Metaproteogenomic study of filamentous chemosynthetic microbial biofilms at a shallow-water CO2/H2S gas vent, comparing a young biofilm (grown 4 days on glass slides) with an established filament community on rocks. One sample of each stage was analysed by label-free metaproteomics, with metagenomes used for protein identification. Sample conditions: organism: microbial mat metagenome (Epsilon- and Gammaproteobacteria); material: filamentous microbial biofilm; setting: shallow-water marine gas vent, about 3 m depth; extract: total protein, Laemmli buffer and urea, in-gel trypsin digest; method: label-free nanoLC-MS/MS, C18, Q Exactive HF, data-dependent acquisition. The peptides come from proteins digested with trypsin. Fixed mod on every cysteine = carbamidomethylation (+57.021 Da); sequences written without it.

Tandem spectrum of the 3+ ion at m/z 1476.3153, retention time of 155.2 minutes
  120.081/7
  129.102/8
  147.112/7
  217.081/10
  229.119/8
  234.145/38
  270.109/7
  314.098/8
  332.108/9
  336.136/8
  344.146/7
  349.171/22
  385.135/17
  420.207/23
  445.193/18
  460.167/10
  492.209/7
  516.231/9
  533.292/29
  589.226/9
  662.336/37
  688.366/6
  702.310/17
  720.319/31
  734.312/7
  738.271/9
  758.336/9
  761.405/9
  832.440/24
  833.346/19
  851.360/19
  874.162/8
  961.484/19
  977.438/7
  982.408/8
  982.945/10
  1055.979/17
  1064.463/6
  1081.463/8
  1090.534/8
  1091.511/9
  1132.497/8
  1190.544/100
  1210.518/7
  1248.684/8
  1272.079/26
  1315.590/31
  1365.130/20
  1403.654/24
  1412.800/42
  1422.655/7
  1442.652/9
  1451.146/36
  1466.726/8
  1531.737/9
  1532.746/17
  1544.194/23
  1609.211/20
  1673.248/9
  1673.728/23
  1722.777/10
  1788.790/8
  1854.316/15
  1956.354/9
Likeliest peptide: LDDTAGFMMVEEWGDVSYPTAFGMEDKSPEEEAVELADSK isolated at M+1
Confidence: good, 85%
Alternative assignments: another sequence or form (speculative, 15%)
Formula: C192H285N43O71S3
Theoretical neutral mass: 4424.9175 Da
Matched intensity: 74%
Bonds covered: 29 of 39
Neutral mass: 4425.924 Da (M+1 peak)
Residues the ladder does not order: L1-D2, G6-F7, P19-A21, F22-D26, S28-E30
Matched peaks: Imm-F (120.08), y1-H2O (129.10), y1 (147.11), int DT (217.08), b2 (229.12), y2 (234.15), int DDT-H2O (314.10), int DDT (332.11), int GFM (336.14), b3 (344.15), y3 (349.17), y4 (420.21), b4 (445.19), b5 (516.23), y5 (533.29), y6 (662.34), b7-H2O (702.31), b7 (720.32), y7 (761.41), y8 (832.44), b8-H2O (833.35), b8 (851.36), y9 (961.48), b9 (982.41), y19++ (1055.98), b10 (1081.46), y10 (1090.53), y22++ (1190.54), b11 (1210.52), y23++ (1272.08), y24++ (1315.59), y25++ (1365.13), y13 (1403.65), y26++ (1422.66), y27-NH3++ (1442.65), y27++ (1451.15), y14 (1531.74), y14 isotope (1532.75), y28++ (1544.19), y30++ (1673.25), y31++ (1722.78)